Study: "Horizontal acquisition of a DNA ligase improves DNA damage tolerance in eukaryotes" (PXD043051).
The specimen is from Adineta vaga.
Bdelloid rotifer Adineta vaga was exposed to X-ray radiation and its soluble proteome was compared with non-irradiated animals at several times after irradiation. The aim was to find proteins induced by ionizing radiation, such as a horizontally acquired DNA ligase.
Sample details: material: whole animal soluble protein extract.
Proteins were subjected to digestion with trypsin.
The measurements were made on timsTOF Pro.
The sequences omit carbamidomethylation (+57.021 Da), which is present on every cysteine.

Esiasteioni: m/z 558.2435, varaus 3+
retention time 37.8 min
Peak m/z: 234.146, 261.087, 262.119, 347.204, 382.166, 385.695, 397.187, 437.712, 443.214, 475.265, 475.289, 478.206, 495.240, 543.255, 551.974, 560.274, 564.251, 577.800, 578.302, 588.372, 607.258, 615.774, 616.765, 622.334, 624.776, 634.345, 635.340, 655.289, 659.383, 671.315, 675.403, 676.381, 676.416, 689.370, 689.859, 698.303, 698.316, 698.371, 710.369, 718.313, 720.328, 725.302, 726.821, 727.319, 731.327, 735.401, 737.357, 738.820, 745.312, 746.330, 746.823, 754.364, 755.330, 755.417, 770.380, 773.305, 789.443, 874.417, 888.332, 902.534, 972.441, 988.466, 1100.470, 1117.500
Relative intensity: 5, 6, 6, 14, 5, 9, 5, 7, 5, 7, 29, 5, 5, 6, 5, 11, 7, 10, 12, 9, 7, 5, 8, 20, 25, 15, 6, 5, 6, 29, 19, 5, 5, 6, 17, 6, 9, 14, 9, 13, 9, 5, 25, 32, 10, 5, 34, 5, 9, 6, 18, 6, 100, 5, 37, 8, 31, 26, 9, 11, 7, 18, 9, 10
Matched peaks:
347.20,y3
475.27,y4
622.33,y5
737.36,y6
874.42,y7
437.71,y7^2
988.47,y8
1117.50,y9
624.78,y10^2
698.30,y11^2
726.82,y12^2
755.33,y13^2
720.33,y6-NH3
1100.47,y9-NH3
615.77,y10-H2O^2
718.31,y12-NH3^2
746.33,y13-H2O^2
746.82,y13-NH3^2
262.12,internal GGF
727.32,y12^2 isotope
Proposed peptide: YGGFMENHDFQATR (0.99)
PTMs: none | Intensity explained: 47% | Bond coverage: 11 of 13 | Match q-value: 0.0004
Likely co-fragmented peptide: GQNKDQVINSIGALSK, 3+, precursor 557.97. Ions: y2 234.15, y5 475.29, b5 543.26, y6 588.37, b6 671.32, y7 675.40, b7 770.38, y8 789.44, y9 902.53